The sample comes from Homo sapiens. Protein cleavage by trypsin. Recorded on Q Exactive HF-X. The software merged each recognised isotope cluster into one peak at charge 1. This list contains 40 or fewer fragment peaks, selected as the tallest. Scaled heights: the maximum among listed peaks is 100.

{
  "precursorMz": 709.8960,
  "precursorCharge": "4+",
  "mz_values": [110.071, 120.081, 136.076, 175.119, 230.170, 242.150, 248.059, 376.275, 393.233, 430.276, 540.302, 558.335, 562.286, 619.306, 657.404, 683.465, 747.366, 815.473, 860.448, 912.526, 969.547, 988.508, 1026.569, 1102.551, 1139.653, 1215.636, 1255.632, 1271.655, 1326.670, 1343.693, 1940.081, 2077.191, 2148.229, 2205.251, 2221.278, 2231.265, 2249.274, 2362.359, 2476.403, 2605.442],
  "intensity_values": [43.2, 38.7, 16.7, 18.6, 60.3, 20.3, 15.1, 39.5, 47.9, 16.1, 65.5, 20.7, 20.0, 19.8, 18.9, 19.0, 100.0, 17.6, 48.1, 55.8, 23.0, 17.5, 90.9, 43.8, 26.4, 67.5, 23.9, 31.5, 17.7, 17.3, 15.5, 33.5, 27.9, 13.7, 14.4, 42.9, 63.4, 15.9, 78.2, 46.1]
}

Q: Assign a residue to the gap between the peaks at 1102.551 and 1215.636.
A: Measured gap 113.085 versus residue mass 113.084: a match to leucine or isoleucine (L/I).

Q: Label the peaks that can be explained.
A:
  175.119 y1
  430.276 y4
  558.335 y5
  657.404 y6
  815.473 y8
  912.526 y9
  969.547 y10
  1026.569 y11
  1139.653 y12
  562.286 b4
  619.306 b5
  747.366 b6
  860.448 b7
  988.508 b8
  1102.551 b9
  1215.636 b10
  1343.693 b12
  1255.632 b11-NH3
  1326.670 b12-NH3
  242.150 int QL
  230.170 whole tag

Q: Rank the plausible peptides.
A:
1. [+229.1629]-GMGSGQLQNLGAAVAILGGPGTVQGVVR: 99%

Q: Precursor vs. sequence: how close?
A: Theoretical m/z = 709.8971, thus error = -1.5 ppm.

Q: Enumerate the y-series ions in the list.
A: y1, y4, y5, y6, y8, y9, y10, y11 and y12.

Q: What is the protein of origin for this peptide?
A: Copper chaperone for superoxide dismutase (CCS, O14618), residues 77 to 104.

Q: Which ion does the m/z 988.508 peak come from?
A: The peak at m/z 988.508 comes from b8, that is, the first 8 residues (GMGSGQLQ), charge 1+.